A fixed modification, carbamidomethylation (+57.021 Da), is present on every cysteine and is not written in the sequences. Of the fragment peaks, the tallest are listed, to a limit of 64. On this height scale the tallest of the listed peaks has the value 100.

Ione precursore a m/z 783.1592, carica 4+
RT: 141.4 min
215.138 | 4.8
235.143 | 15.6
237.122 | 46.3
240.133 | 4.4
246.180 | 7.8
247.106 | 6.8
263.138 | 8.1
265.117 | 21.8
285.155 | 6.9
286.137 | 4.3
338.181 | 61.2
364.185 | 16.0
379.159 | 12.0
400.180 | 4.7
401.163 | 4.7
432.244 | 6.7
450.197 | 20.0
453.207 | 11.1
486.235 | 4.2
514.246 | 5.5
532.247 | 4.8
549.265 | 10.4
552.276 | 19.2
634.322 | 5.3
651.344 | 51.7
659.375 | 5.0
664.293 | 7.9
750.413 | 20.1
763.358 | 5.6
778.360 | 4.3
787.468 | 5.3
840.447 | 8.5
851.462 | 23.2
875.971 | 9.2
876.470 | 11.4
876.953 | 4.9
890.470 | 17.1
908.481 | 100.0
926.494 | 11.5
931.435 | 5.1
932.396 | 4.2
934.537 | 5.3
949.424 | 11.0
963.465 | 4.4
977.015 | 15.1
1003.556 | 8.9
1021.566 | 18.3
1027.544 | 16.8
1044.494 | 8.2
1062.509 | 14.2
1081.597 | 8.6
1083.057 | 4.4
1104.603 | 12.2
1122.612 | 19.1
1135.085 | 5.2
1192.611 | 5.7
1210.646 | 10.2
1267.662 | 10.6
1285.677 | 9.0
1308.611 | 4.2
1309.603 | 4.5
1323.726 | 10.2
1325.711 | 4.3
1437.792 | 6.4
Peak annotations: 246.180 -> y(2) +VK; 432.244 -> y(4) +GE; 659.375 -> y(6) +QV; 787.468 -> y(7) +K; 934.537 -> y(8) +F; 1081.597 -> y(9) +F; 1210.646 -> y(10) +E; 1323.726 -> y(11) +L; 840.447 -> y(14) 2+ +DQL; 875.971 -> y(15) 2+ +A; 926.494 -> y(16) 2+ +T; 977.015 -> y(17) 2+ +T; 1027.544 -> y(18) 2+ +T; 1135.085 -> y(20) 2+ +SQ; 364.185 -> b(3) +TVY; 634.322 -> b(6) +VGN; 1083.057 -> y(19)-NH3 2+; 876.470 -> y(15) 2+ isotope
Peptide matches:
1) TVYVGNLNSQTTTADQLLEFFKQVGEVK (98%)
Formula: C140H221N35O46; Calculated mass: 3128.6030 Da; Share of listed intensity explained: 20%; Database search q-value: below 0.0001
Probably mixed in: TYNAVDVEGLYTLGTVVVDYR/3 at m/z 783.07, with 265.117 -> b(2); 338.181 -> y(2); 379.159 -> b(3); 450.197 -> b(4); 453.207 -> y(3); 549.265 -> b(5); 552.276 -> y(4); 651.344 -> y(5); 664.293 -> b(6); 750.413 -> y(6); 763.358 -> b(7); 851.462 -> y(7); 908.481 -> y(8); 949.424 -> b(9); 1021.566 -> y(9); 1062.509 -> b(10); 1122.612 -> y(10); 1285.677 -> y(11)

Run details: Organisms in this study: Homo sapiens and Mus musculus. The sample was digested using trypsin. Acquisition instrument: Q Exactive.